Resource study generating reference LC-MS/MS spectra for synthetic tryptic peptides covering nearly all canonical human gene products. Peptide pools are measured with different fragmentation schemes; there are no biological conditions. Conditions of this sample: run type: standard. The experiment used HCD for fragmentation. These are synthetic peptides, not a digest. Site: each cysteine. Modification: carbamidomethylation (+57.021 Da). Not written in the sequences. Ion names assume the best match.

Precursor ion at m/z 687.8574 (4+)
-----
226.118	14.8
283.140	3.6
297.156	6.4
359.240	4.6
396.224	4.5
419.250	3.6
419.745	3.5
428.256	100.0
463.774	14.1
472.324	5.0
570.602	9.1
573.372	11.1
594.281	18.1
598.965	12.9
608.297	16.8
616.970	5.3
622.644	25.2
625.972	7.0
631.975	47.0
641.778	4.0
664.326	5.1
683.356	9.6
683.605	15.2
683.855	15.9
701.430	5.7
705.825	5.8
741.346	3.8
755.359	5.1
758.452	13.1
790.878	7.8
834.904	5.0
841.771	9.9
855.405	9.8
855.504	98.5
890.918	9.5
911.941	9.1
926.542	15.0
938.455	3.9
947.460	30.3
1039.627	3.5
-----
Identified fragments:
- 359.240: y3 +ALR
- 472.324: y4 +L
- 573.372: y5 +T
- 701.430: y6 +Q
- 758.452: y7 +G
- 855.504: y8 +P
- 428.256: y8(2+)
- 926.542: y9 +A
- 463.774: y9(2+)
- 1039.627: y10 +I
- 841.771: y24(3+)
- 226.118: b2 +PQ
- 297.156: b3 +A
- 396.224: b4 +V
- 641.778: b12(2+)
- 705.825: b13(2+) +K
- 755.359: b14(2+) +V
- 790.878: b15(2+) +A
- 855.405: b16(2+) +E
- 570.602: b16(3+)
- 911.941: b17(2+) +I
- 608.297: b17(3+)
- 947.460: b18(2+) +A
- 631.975: b18(3+)
- 664.326: b19(3+) +P
- 419.250: y8-H2O(2+)
- 419.745: y8-NH3(2+)
- 938.455: b18-H2O(2+)
- 683.356: precursor-H2O(4+)
- 683.605: precursor-NH3(4+)
- 283.140: int. PGQ
- 683.855: precursor-NH3(4+) M+1
Leading candidate: PQAVSSGHTQCEKVAEIAPGQTLALR - secure, 99%
Monoisotopic mass: 2747.4025 Da
Explained intensity: 85%
Order not shown by the fragments: P1-Q2, S5-E12, A24-R26